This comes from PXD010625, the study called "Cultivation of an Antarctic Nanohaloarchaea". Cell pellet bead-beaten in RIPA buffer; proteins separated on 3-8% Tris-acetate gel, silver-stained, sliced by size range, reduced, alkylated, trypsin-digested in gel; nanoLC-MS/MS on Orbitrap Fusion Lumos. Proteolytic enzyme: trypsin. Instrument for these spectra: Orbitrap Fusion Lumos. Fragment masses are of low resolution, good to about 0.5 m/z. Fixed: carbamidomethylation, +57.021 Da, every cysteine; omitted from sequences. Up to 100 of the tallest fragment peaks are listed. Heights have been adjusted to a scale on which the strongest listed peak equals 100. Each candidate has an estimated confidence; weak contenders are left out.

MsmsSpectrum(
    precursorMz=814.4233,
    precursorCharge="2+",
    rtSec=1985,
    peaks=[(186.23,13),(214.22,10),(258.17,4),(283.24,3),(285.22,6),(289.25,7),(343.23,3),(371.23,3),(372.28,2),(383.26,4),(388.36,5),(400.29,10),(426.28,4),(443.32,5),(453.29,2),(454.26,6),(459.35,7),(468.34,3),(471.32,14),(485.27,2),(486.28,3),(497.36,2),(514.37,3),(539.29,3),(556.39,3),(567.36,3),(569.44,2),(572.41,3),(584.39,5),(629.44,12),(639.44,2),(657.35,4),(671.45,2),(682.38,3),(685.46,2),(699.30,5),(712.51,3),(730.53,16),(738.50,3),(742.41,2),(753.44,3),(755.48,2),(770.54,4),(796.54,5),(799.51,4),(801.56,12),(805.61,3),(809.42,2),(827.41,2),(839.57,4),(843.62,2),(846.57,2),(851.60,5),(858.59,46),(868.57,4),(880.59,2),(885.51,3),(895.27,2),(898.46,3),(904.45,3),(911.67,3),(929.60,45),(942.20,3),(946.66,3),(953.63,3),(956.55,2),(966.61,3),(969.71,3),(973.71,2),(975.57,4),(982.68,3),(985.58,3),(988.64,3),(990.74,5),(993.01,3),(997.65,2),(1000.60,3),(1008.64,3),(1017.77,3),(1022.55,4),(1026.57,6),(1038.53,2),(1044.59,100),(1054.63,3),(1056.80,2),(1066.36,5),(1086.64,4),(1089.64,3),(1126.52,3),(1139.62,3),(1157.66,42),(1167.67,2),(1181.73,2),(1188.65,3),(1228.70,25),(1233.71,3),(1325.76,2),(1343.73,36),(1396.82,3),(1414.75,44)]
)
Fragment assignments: none made
Leading candidate: none found
Precursor neutral mass: 1626.832 Da